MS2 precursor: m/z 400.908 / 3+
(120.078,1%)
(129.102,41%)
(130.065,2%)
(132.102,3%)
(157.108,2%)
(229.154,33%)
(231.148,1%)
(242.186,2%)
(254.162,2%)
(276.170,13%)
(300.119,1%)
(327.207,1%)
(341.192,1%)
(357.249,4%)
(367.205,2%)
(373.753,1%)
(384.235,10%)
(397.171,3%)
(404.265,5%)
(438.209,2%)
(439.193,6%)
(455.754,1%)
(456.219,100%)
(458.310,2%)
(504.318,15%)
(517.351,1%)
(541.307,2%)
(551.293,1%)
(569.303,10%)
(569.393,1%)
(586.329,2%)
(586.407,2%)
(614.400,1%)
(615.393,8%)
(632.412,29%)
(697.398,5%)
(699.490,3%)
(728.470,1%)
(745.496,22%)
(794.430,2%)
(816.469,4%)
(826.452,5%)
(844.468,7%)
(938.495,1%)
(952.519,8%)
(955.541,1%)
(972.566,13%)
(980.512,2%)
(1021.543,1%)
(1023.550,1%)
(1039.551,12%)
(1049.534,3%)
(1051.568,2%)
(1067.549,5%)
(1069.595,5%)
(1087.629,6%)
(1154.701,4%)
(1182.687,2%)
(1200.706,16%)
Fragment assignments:
y(1) +L 132.102
y(2) +P 229.154
y(3) +K 357.249
y(4) +F 504.318
y(5) +K 632.412
y(6) +I 745.496
b(2) +RP 254.162
b(3) +S 341.192
b(4) +D 456.219
b(5) +I 569.303
b(6) +K 697.398
b(7) +F 844.468
b(8) +K 972.566
y(6)-NH3 728.470
b(4)-H2O 438.209
b(4)-NH3 439.193
b(5)-H2O 551.293
b(7)-H2O 826.452
b(8)-NH3 955.541
a(5) 541.307
a(7) 816.469
precursor 1200.706
internal IK 242.186
internal KF 276.170
internal PSD 300.119
internal KFK 404.265
internal IKFK 517.351
imm F 120.078
Peptide candidates:
#1 RPSDIKFKPL, 99%
Explained intensity: 69% | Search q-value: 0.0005 | Protein match: Phenylalanine--tRNA ligase beta subunit (FARSB, Q9NSD9) | Protein's organism: Homo sapiens | Measured neutral mass: 1199.702 Da | Residues the ladder does not order: R1-P2

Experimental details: Species of origin: Homo sapiens. Sample details: strain: C1R.B*07:02; material: B-lymphoblastoid cells; genotype: transfected with HLA-B*07:02; treatment: uninfected; extract: HLA class I peptides immunopurified with W6/32 antibody; fraction: pool 7. Keep in mind that nobody digested this sample with a protease before measuring it. Data acquired on Q Exactive.